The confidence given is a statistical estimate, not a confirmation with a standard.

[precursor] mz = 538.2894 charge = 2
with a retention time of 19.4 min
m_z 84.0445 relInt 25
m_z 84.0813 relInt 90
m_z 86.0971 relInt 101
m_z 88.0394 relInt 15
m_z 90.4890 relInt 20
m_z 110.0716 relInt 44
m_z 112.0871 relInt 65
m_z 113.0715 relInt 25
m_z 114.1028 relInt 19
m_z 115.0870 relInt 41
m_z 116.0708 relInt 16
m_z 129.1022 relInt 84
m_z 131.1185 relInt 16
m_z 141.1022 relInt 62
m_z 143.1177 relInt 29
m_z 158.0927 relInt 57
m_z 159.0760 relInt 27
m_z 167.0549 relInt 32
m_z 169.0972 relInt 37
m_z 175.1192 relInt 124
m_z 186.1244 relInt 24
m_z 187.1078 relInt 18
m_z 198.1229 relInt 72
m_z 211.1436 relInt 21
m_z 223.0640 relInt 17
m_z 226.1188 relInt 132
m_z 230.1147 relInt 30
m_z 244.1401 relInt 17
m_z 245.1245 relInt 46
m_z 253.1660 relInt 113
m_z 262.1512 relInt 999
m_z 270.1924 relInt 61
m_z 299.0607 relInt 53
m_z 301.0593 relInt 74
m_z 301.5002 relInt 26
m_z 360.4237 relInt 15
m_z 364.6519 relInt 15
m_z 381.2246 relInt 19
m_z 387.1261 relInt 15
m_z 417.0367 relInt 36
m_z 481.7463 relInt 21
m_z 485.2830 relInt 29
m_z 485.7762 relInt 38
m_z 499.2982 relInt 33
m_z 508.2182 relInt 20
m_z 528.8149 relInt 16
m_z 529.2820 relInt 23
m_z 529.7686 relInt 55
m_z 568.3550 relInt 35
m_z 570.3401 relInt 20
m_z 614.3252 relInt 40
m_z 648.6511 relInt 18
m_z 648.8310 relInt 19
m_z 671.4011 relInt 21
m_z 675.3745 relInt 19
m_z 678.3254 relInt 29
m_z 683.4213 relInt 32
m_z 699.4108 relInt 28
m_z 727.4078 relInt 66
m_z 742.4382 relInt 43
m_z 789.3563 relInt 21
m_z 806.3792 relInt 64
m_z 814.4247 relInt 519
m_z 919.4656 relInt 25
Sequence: IRQAVMDSR (almost certain, 99%)
Mods: none
Formula: C43H78N16O14S
Mass error: +3.6 ppm
Intensity explained: 60%
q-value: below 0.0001
Organism: Streptomyces peucetius
Fragment ions: y1+ (175.1192) | y2+ (262.1512) | y4+ (508.2182) | y6+ (678.3254) | y7+ (806.3792) | y8++ (481.7463) | b2+ (270.1924) | b5+ (568.3550) | b7+ (814.4247) | y1-NH3+ (158.0927) | y2-H2O+ (244.1401) | y2-NH3+ (245.1245) | y7-NH3+ (789.3563) | b2-NH3+ (253.1660) | b3-NH3+ (381.2246) | p-H2O++ (529.2820) | immonium Q-NH3 (84.0445) | immonium L/I (86.0971) | immonium D (88.0394) | immonium R-NH3 (112.0871)

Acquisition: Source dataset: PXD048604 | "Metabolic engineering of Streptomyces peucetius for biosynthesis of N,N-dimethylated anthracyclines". The biological source of the sample is Streptomyces peucetius subsp. caesius. The peptides come from proteins digested with trypsin. Instrument used: Q Exactive HF. Fragmentation used: HCD.